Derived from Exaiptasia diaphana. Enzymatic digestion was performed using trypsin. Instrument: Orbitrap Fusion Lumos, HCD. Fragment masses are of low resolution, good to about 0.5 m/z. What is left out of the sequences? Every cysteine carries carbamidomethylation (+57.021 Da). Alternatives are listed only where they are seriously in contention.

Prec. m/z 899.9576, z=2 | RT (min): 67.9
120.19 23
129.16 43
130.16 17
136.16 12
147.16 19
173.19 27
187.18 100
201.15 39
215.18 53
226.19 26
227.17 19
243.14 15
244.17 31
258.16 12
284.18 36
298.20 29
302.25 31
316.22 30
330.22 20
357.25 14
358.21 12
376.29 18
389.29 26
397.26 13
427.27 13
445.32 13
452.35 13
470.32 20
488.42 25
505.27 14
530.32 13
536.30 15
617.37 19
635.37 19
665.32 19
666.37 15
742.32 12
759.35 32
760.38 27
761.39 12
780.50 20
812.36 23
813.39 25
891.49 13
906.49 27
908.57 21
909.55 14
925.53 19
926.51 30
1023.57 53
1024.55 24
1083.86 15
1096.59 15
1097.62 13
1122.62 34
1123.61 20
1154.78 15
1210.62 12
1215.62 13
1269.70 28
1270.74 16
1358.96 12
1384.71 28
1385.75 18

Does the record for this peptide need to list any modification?
No, none to report.

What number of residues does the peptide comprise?
The peptide has 15 residues.

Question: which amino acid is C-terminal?
Lysine, written K.

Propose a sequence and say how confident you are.
* TLSLDFVDQYEVLEK	0.99

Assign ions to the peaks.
{"120.19": "Imm-F", "129.16": "y1-H2O", "136.16": "Imm-Y", "147.16": "y1", "187.18": "a2", "215.18": "b2", "258.16": "y2-H2O", "284.18": "b3-H2O", "302.25": "b3", "389.29": "y3", "397.26": "b4-H2O", "470.32": "y4-H2O", "488.42": "y4", "530.32": "b5", "617.37": "y5", "635.37": "y10 2+", "780.50": "y6", "908.57": "y7", "909.55": "y7 isotope", "1023.57": "y8", "1024.55": "y8 isotope", "1122.62": "y9", "1123.61": "y9 isotope", "1269.70": "y10", "1270.74": "y10 isotope", "1384.71": "y11", "1385.75": "y11 isotope"}

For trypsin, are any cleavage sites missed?
Zero missed sites.

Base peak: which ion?
You are looking at a2 at m/z 187.18, which corresponds to the first 2 residues (TL), charge 1+, minus CO.

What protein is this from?
Alanine--glyoxylate aminotransferase (A0A913XT10), residues 266 to 280.